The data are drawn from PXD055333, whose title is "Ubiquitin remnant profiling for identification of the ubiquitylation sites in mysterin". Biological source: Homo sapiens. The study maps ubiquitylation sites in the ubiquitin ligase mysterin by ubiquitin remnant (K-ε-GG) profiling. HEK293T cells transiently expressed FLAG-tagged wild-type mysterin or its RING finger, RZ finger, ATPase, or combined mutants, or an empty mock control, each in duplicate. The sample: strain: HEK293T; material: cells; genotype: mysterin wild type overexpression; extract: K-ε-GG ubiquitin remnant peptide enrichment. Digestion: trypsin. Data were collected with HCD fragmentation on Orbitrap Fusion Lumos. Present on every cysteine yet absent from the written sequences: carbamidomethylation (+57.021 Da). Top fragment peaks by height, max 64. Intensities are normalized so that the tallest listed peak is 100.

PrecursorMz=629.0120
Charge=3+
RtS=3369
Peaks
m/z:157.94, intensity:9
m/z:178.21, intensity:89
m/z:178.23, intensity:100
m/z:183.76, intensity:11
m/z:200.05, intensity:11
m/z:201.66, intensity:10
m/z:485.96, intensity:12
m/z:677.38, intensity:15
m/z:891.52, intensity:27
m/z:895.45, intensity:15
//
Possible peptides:
1. HIVVSCAAGVTISSVEKK (low)
Precursor neutral mass: 1884.014 Da
Annotated peaks:
* 677.38 = y6
* 891.52 = y8
* 895.45 = b9